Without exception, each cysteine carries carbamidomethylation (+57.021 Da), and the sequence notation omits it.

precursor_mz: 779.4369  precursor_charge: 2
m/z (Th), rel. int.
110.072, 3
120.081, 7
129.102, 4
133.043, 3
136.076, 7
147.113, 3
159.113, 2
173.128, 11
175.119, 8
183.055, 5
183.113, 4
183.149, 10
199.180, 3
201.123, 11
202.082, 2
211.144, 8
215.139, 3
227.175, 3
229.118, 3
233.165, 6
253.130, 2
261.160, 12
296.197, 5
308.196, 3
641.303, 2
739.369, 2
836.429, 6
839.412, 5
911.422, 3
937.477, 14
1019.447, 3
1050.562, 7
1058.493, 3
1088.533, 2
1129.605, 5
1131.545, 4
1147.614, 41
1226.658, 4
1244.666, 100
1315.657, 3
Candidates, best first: {"ISLPPLTCSTLVTR": "confident"}
Modifications: only the fixed ones
Calculated mass: 1556.8596 Da
Precursor mass error: -0.2 ppm
Explained intensity: 73%
Peak annotations: {"y11": 1244.666, "y10": 1147.614, "y8": 937.477, "a2": 173.128, "b2": 201.123, "LP-CO internal": 183.149, "LP internal": 211.144, "y1": 175.119, "y9": 1050.562, "y7": 836.429, "b3-H2O": 296.197, "y10-H2O": 1129.605, "y11-H2O": 1226.658, "b2-H2O": 183.113, "imm C(cam)": 133.043, "LT internal": 215.139, "LPP internal": 308.196}

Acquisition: Organisms in this study: Spodoptera frugiperda and Trichoplusia ni. Sample details: strain: Sf21; material: cells; extract: tryptic peptides, high pH reversed-phase prefractionated; method: MaxQuant Andromeda peak list, HCD FTMS. Cleaved with trypsin. Fragments with a clear isotope pattern were recalculated as singly charged ions.